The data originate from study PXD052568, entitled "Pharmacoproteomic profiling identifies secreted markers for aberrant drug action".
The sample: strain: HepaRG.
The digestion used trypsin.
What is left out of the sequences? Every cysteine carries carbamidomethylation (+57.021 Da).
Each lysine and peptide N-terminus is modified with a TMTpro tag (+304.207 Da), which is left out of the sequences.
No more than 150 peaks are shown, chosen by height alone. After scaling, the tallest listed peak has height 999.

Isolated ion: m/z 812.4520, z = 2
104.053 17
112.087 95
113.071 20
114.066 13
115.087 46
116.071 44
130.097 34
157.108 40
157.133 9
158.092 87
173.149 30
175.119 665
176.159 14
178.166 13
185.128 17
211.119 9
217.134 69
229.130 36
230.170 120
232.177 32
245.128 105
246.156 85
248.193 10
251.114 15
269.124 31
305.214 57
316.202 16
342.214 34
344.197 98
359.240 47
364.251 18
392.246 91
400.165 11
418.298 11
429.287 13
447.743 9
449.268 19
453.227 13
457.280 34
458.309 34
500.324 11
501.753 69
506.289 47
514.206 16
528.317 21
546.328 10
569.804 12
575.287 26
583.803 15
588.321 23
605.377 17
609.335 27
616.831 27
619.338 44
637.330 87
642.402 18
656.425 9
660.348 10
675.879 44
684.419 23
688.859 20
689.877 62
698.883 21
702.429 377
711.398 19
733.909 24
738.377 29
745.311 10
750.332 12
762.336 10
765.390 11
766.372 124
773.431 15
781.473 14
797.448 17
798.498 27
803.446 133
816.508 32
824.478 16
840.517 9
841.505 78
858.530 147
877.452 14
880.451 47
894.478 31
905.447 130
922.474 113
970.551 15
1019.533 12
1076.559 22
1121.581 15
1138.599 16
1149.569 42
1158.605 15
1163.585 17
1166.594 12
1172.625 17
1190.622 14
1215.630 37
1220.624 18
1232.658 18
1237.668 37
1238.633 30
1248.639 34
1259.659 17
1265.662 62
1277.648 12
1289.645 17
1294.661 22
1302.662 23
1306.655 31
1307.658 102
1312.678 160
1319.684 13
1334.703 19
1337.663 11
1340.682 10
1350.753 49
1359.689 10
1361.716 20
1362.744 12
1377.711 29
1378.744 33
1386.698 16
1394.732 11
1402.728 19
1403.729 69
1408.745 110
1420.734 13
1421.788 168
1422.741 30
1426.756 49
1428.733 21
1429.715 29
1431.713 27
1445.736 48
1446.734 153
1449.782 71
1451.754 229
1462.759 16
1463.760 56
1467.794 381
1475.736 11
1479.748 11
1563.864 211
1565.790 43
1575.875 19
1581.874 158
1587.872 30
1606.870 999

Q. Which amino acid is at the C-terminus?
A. R, arginine.

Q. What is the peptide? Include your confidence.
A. SGGMERPFVLAR, probability 99%

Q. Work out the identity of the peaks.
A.
m/z 104.053: immonium M
m/z 112.087: immonium R-NH3
m/z 157.108: y1-H2O
m/z 158.092: y1-NH3
m/z 175.119: y1
m/z 229.130: y2-NH3
m/z 246.156: y2
m/z 305.214: cleaved tag
m/z 342.214: y3-NH3
m/z 344.197: internal-PFV
m/z 359.240: y3
m/z 364.251: a1
m/z 392.246: b1
m/z 449.268: b2
m/z 453.227: b6-NH3²⁺
m/z 457.280: internal-PFVL
m/z 458.309: y4
m/z 501.753: b7-NH3²⁺
m/z 506.289: b3
m/z 528.317: internal-PFVLA
m/z 575.287: b8-NH3²⁺
m/z 583.803: b8²⁺
m/z 588.321: y10²⁺
m/z 605.377: y5
m/z 609.335: a4
m/z 616.831: y11²⁺
m/z 637.330: b4
m/z 689.877: b10²⁺
m/z 702.429: y6
m/z 738.377: a5
m/z 766.372: b5
m/z 803.446: precursor-H2O²⁺
m/z 841.505: y7-NH3
m/z 858.530: y7
m/z 894.478: a6
m/z 905.447: b6-NH3
m/z 922.474: b6
m/z 970.551: y8-NH3
m/z 1019.533: b7
m/z 1138.599: a8
m/z 1149.569: b8-NH3
m/z 1158.605: y10-NH3
m/z 1166.594: b8
m/z 1215.630: y11-NH3
m/z 1232.658: y11
m/z 1237.668: a9
m/z 1248.639: b9-NH3
m/z 1265.662: b9
m/z 1350.753: a10
m/z 1361.716: b10-NH3
m/z 1378.744: b10
m/z 1421.788: a11
m/z 1449.782: b11

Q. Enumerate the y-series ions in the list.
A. y1, y2, y3, y4, y5, y6, y7, y10 and y11.